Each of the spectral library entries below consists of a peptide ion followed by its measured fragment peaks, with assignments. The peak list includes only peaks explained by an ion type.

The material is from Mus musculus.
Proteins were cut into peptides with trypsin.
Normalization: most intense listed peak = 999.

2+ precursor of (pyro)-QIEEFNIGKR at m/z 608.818
84.045 442 a1
84.081 244 imm K-NH3
86.097 999 imm L/I
102.055 691 imm E
120.081 307 imm F
175.119 607 y1
197.128 744 a2
225.123 298 b2
354.167 204 b3
360.235 445 y3
423.233 199 y7-H2O++
483.212 223 b4
587.361 514 y5
599.811 237 precursor-H2O++
734.419 406 y6
Confidence in the match: 99%

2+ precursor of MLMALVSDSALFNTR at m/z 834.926
175.118 101 y1
185.127 65 int. AL
203.085 180 int. MA
217.136 669 a2
245.131 870 b2
276.167 98 y2
316.168 555 int. LMA
376.171 343 b3
390.209 161 y3
415.234 114 int. MALV
419.213 121 a4
429.249 221 int. LMAL
447.208 311 b4
532.297 135 a5
537.274 173 y4
560.294 127 b5
650.356 138 y5
721.391 118 y6
808.425 306 y7
923.451 260 y8
1010.486 999 y9
1091.534 63 y10-H2O
1109.556 767 y10
1222.640 294 y11
1293.659 234 y12
1424.705 94 y13
1425.707 109 y13 isotope
Confidence in the match: 99%